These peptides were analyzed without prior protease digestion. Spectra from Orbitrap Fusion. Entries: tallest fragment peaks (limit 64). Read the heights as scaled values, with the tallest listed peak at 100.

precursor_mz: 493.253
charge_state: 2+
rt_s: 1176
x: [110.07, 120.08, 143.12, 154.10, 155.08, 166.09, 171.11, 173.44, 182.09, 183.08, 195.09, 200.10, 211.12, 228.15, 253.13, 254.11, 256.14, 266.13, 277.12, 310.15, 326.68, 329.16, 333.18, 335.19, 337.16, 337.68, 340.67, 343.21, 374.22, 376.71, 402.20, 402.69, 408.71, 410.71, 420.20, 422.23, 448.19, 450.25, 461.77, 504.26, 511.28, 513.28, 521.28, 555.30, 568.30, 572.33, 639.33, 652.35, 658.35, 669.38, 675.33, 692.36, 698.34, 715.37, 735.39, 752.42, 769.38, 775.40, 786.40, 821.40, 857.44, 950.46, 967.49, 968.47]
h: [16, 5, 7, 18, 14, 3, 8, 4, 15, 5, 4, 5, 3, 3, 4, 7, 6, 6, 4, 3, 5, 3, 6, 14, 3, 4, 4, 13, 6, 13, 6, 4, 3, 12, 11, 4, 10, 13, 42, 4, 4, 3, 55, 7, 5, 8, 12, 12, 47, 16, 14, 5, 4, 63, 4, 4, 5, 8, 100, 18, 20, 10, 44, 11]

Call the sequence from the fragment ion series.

Given a precursor m/z of 493.253 and a charge of 2+, the neutral mass equals 984.491 Da.

From the C-terminus, the y series, with water plus one proton (19.018) as its origin:
y1 166.09: +147.07 = F
y3 450.25: +284.16 = a gap that fits Q + R (order open)
y4 521.28: +71.03 = A
y5 658.35: +137.07 = H
y6 715.37: +57.02 = G
y7 786.40: +71.03 = A
y8 857.44: +71.04 = A
Last y ion to whole peptide (MH+): 128.06 = Q

Series: b; read from: N-terminus; start: a proton (1.007):
b2 200.10: +199.09 = a gap that fits A + Q (order open)
b(n) 692.36: +492.26 = residues left unassigned
What remains between the final b ion and the whole peptide (MH+, less water)? 275.13 = a gap that fits F + Q, or K + M(+15.99) (order open)

Joining the ladders at b 692.36 and y 450.25: 156.10 = R
Joining the ladders at b 692.36 and y 166.09: 128.06 = Q

The matched sequence, QAAGHARQF, has a theoretical mass of 984.489 Da.

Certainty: very strong
What each peak is: immonium H 110.07; immonium F 120.08; y1 166.09; b2-H2O 182.09; b2-NH3 183.08; GH internal 195.09; b2 200.10; AR internal 228.15; b3-H2O 253.13; b3-NH3 254.11; AGH internal 266.13; y2-NH3 277.12; b4-H2O 310.15; AAGH internal 337.16; b7-H2O²⁺ 337.68; b8-NH3²⁺ 402.20; b8²⁺ 410.71; GHAR internal 422.23; b5-NH3 448.19; y3 450.25; y4-NH3 504.26; y4 521.28; y5 658.35; b7-NH3 675.33; b7 692.36; y6-NH3 698.34; y6 715.37; y7-NH3 769.38; y7 786.40; y8 857.44